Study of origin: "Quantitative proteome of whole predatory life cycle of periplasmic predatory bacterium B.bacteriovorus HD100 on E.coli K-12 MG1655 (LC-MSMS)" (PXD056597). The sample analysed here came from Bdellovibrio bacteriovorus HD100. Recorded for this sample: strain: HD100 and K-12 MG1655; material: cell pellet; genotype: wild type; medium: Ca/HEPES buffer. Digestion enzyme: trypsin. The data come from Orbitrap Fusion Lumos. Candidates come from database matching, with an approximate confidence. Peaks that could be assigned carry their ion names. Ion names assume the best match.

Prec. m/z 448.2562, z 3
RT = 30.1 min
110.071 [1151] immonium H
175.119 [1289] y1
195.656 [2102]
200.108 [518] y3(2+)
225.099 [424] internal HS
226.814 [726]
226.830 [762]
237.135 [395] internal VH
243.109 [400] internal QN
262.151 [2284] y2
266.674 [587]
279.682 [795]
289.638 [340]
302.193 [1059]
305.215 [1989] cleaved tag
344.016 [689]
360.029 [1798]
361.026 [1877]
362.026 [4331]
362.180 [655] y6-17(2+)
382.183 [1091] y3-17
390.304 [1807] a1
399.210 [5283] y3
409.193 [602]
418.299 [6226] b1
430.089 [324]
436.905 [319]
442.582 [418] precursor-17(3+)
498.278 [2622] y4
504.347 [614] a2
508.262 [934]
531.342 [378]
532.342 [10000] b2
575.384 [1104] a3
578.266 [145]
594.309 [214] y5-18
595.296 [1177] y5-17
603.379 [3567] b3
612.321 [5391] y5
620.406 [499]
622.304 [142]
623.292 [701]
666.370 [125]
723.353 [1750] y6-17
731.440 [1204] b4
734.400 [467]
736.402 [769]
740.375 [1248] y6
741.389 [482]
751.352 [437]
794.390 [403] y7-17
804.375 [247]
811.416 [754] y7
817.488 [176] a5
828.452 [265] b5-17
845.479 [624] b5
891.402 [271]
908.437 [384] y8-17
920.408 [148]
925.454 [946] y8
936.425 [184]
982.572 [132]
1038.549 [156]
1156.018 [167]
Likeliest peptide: [TMTpro]-INAQNVHSR (99%)
Modifications: a TMTpro tag on the N-terminus
Monoisotopic mass: 1341.7438 Da
Mass error: +2.2 ppm
Protein's organism: Bdellovibrio bacteriovorus